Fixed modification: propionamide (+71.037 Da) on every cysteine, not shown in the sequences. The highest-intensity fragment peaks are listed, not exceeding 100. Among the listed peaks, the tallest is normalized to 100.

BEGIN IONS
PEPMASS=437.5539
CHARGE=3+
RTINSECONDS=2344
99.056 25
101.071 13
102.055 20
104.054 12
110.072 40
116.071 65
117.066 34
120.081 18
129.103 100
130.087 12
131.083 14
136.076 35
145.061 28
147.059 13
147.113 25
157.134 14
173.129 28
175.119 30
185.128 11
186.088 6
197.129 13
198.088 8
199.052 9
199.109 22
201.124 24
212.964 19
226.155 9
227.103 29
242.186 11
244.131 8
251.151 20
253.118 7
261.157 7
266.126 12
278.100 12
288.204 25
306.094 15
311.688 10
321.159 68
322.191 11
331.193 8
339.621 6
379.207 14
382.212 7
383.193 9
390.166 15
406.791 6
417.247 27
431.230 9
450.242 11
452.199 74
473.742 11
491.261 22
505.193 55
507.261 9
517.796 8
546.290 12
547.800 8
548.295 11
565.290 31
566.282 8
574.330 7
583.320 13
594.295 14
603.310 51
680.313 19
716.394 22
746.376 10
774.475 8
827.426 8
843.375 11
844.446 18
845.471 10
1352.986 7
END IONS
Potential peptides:
1. LKPEYDIMCK - 99%
Modifications: only the fixed ones
Elemental formula: C58H95N13O17S2
Calculated mass: 1309.6410 Da
Precursor mass error: -0.9 ppm
Backbone bonds with an ion: 7 of 9
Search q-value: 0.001
Source protein: Obg-like ATPase 1 (OLA1, Q2HJ33)
Protein positions: 179-188
Organism: Bos taurus
Residues the ladder does not order: L1-K2, P3-E4
Peak annotations: y1-H2O = 129.103, y3 = 452.199, y2 = 321.159, int PEYD = 505.193, Imm-Y = 136.076, y4 = 565.290, y1 = 147.113, Imm-E = 102.055, y5 = 680.313, int PEY = 390.166, y1-NH3 = 130.087, Imm-M = 104.054, y6 = 843.375, b2 = 242.186, b6 = 746.376
Probable second peptide in the scan: GSALHQLGEELR, charge 3, m/z 437.23; its peaks: b2 = 145.061, y1 = 175.119, y2 = 288.204, y3 = 417.247, y4 = 546.290, y5 = 603.310, y6 = 716.394

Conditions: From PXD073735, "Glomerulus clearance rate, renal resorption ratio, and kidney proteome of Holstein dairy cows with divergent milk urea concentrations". Species of origin: Bos taurus. enzyme=trypsin. Tandem mass spectra were obtained on Q Exactive HF.